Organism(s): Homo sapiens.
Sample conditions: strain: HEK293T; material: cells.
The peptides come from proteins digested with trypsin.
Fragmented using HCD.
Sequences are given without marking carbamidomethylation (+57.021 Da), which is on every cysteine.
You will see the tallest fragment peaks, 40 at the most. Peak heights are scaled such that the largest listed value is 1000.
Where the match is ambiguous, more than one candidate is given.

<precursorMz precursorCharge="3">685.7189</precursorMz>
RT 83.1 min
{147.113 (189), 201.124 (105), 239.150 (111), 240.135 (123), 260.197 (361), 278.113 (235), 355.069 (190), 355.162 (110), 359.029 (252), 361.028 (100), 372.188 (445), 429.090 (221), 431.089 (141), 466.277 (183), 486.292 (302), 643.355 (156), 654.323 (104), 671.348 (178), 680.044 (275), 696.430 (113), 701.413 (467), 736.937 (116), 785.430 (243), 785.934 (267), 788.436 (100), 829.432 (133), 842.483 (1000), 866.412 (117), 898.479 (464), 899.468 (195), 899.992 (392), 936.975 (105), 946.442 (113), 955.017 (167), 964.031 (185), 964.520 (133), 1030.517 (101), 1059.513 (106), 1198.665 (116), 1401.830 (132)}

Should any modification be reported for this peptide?
The answer is no.

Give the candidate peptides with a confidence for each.
KQDPNAPPQNRIPLPELK, 99%

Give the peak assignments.
| m/z | ion |
|---|---|
| 842.483 | y15 2+ |
| 701.413 | y12 2+ |
| 898.479 | b16 2+ |
| 372.188 | b3 |
| 899.992 | y16 2+ |
| 260.197 | y2 |
| 486.292 | y4 |
| 680.044 | prec-NH3 3+ |
| 785.934 | b14 2+ isotope |
| 785.430 | b14 2+ |
| 147.113 | y1 |
| 964.031 | y17 2+ |
| 671.348 | b12-H2O 2+ |
| 955.017 | b17 2+ |
| 1401.830 | y12 |
| 240.135 | b2-NH3 |
| 736.937 | y13 2+ |
| 696.430 | y6 |
| 239.150 | b2-H2O |
| 355.162 | b3-NH3 |
| 654.323 | b6 |

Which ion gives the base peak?
The peak at m/z 842.483 is assigned to y15 2+, which represents the last 15 residues (PNAPPQNRIPLPELK), charge 2+.

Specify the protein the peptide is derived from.
Transcription initiation factor TFIID subunit 5 (TAF5, Q15542), residues 416 to 433.

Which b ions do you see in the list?
b3, b6, b14, b16 and b17.